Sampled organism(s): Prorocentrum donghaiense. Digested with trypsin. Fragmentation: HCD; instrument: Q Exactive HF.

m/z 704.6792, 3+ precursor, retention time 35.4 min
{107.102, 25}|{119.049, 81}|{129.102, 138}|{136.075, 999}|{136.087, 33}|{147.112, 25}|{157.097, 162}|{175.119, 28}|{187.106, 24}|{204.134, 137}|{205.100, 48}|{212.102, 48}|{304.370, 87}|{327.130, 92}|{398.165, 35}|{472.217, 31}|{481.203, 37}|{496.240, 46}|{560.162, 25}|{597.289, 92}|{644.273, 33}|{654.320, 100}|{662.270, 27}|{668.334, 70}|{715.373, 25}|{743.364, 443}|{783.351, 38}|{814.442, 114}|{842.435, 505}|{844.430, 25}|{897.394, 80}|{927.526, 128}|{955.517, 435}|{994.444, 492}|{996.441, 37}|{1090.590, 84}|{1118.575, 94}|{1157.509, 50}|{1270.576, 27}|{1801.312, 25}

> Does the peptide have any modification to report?
No modification to report.

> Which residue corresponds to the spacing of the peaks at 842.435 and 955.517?
The residue mass of leucine or isoleucine (L/I) is 113.084, which matches the gap of 113.082.

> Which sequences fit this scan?
RAEDLSAVLYPNDATYEGK
Match probability: 0.99

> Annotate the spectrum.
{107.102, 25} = ?|{119.049, 81} = ?|{129.102, 138} = y1-H2O|{136.075, 999} = Imm-Y|{136.087, 33} = ?|{147.112, 25} = y1|{157.097, 162} = ?|{175.119, 28} = ?|{187.106, 24} = y2-NH3|{204.134, 137} = y2|{205.100, 48} = ?|{212.102, 48} = internal PN|{304.370, 87} = ?|{327.130, 92} = internal PND|{398.165, 35} = internal PNDA|{472.217, 31} = b4|{481.203, 37} = ?|{496.240, 46} = y4|{560.162, 25} = ?|{597.289, 92} = y5|{644.273, 33} = ?|{654.320, 100} = b6-H2O|{662.270, 27} = ?|{668.334, 70} = ?|{715.373, 25} = a7|{743.364, 443} = b7|{783.351, 38} = y7|{814.442, 114} = a8|{842.435, 505} = b8|{844.430, 25} = ?|{897.394, 80} = y8|{927.526, 128} = a9|{955.517, 435} = b9|{994.444, 492} = y9|{996.441, 37} = ?|{1090.590, 84} = a10|{1118.575, 94} = b10|{1157.509, 50} = y10|{1270.576, 27} = ?|{1801.312, 25} = ?

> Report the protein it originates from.
Alpha-1,4 glucan phosphorylase (PCOR1329_LOCUS20764, A0ABN9RHF7, Prorocentrum cordatum), residues 298 to 316 (other genes whose proteins hold it: 1).

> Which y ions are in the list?
y1, y2, y4, y5, y7, y8, y9 and y10.